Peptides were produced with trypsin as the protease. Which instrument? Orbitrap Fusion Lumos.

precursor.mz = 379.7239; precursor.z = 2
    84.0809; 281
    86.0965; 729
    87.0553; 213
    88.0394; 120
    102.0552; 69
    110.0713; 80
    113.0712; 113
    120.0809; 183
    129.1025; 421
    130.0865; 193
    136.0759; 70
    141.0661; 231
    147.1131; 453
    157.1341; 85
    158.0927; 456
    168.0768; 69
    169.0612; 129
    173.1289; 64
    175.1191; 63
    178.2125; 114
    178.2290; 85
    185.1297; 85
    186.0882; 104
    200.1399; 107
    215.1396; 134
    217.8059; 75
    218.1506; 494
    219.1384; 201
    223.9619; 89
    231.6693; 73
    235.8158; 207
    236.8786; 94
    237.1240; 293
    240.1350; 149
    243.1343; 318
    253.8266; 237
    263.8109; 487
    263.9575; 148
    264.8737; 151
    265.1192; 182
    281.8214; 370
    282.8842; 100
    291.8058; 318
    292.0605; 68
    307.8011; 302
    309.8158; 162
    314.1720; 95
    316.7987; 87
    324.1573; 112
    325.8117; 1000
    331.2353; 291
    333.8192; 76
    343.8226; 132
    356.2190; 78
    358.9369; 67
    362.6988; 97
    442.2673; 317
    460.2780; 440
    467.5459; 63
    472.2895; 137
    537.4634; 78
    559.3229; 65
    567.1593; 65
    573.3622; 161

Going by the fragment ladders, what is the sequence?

The precursor at m/z 379.7239 with charge 2+ has a neutral mass of 757.433 Da.

y ions, from the C-terminus, starting at water plus a proton (19.018):
y1 147.1131: +128.0953 = K
y2 218.1506: +71.0375 = A
y3 331.2353: +113.0847 = L/I
y4 460.2780: +129.0427 = E
y5 573.3622: +113.0842 = L/I
Mass difference, last y ion to MH+: 185.08 = a gap that may be A + N, or G + Q (this step gives no order)

Combined: [185.08]LELAK. These steps give only the mass of each gap. Each L may be isoleucine.

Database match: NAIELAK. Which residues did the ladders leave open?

- NA: calculated 185.080, observed 185.08
Total: 757.433 Da calculated, 757.433 Da from the precursor.

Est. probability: 0.95
Marked peaks: K-NH3 immonium = 84.0809; L/I immonium = 86.0965; a1 = 87.0553; E immonium = 102.0552; y1-H2O = 129.1025; y1-NH3 = 130.0865; y1 = 147.1131; a2 = 158.0927; b2-H2O = 168.0768; b2-NH3 = 169.0612; b2 = 186.0882; y2-H2O = 200.1399; y2 = 218.1506; int(AIE) = 314.1720; y3 = 331.2353; int(IEL) = 356.2190; y4-H2O = 442.2673; y4 = 460.2780; y5 = 573.3622